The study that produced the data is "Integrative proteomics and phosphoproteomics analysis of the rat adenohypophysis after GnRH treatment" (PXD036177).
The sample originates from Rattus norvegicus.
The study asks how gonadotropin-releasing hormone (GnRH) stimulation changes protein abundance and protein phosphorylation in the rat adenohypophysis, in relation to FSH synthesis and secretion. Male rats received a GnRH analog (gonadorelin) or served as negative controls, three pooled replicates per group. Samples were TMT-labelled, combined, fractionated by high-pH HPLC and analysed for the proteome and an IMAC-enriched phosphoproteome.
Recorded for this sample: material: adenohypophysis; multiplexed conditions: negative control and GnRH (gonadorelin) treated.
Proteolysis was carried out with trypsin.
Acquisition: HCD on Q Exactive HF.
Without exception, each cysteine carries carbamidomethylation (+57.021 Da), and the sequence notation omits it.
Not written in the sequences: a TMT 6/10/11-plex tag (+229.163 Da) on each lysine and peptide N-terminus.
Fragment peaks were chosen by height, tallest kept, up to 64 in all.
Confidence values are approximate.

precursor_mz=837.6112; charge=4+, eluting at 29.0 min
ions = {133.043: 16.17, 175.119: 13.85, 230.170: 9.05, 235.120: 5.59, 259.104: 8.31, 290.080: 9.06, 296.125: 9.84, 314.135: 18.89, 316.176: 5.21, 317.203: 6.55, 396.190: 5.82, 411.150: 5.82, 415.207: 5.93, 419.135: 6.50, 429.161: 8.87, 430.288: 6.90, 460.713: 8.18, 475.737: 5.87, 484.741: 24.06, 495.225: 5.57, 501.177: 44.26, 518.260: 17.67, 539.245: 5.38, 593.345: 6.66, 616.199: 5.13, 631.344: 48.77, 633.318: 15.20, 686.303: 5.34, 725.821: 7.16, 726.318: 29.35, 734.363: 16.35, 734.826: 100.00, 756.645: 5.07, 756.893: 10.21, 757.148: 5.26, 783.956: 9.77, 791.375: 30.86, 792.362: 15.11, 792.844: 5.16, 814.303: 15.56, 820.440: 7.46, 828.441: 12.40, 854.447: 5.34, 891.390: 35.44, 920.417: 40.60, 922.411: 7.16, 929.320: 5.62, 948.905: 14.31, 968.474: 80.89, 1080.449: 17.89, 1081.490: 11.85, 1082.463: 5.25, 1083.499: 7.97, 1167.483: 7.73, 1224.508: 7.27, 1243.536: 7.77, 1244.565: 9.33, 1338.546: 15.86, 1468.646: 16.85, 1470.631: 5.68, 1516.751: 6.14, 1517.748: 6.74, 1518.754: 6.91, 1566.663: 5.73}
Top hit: CQLCECSGNIDPTDPGACDPHTGQCLR (secure, 99%)
Calculated monoisotopic mass: 3346.4096 Da | Error: +1.8 ppm | Intensity explained: 77% | Bonds covered: 18 of 26 | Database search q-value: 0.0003 | Protein match: Laminin subunit beta-2 (Lamb2, P15800) | Protein positions: 986-1012 | Residues whose order the peaks leave open: C1-Q2, P12-D14, G16-A17, P20-H21, G23-L26
Ion assignments: C(cam) immonium = 133.043, y1 = 175.119, tag ion = 230.170, internal-PH = 235.120, internal-SGN = 259.104, internal-CE = 290.080, internal-DPT-H2O = 296.125, internal-DPT = 314.135, internal-CSGN = 419.135, internal-DPTD = 429.161, y8-H2O++ = 475.737, y8++ = 484.741, internal-PGACD = 501.177, b2 = 518.260, internal-PTDPGA = 539.245, b3 = 631.344, y5 = 633.318, y12++ = 686.303, y13-H2O++ = 725.821, y13-NH3++ = 726.318, y6 = 734.363, y13++ = 734.826, b4 = 791.375, y16++ = 891.390, b5 = 920.417, y17++ = 948.905, y8 = 968.474, b6 = 1080.449, y20-NH3++ = 1082.463, y9 = 1083.499, b7 = 1167.483, b8 = 1224.508, y10 = 1243.536, b9 = 1338.546, y13 = 1468.646, b11 = 1566.663